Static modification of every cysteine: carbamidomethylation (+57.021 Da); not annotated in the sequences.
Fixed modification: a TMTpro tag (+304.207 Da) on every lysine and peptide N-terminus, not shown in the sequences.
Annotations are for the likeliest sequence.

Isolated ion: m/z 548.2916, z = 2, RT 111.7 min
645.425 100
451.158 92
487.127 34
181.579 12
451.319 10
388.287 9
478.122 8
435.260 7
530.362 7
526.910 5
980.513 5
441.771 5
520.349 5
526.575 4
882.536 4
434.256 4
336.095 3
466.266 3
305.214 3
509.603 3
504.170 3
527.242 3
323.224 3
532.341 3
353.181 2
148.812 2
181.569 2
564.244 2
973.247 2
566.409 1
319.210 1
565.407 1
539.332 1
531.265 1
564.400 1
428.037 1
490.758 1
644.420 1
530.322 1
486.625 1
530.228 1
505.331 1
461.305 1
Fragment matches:
m/z 305.214: cleaved tag
m/z 336.095: y3-H2O
m/z 353.181: y4-H3PO4
m/z 451.158: y4
m/z 466.266: y5-H3PO4
m/z 532.341: b2
m/z 564.244: y5
m/z 645.425: b3
m/z 882.536: b6-H3PO4
m/z 980.513: b6
Candidate: NILPGT(ph)P
Certainty: probable, 90%
PTMs: phosphorylation on T6; Monoisotopic mass: 1094.5698 Da; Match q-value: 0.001; Organism: Mus musculus; Order not shown by the fragments: N1-I2, P4-T6

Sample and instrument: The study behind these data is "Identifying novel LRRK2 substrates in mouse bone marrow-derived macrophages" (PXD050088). organism=Mus musculus. The study asks how the Parkinson's disease-linked LRRK2 G2019S variant, and a kinase-dead D1994A mutant, change LRRK2 substrate phosphorylation in mouse bone marrow-derived macrophages after lysosomal damage. Wild-type and mutant macrophages, untreated or treated with LLOMe, were compared by TMTpro 16-plex proteomics and phosphoproteomics with four replicates per condition. Cells lysed in urea buffer, reduced, alkylated, digested with LysC and trypsin, TMTpro 16-plex labelled and pooled. Phosphopeptides enriched by sequential metal oxide affinity chromatography (SMOAC), basic reversed-phase fractionated, analysed on an Orbitrap Eclipse with HCD MS2 or SPS MS3. Experimental condition: material: bone marrow-derived macrophages. Proteins were subjected to digestion with trypsin. Spectra from Orbitrap Eclipse, fragmentation method CID.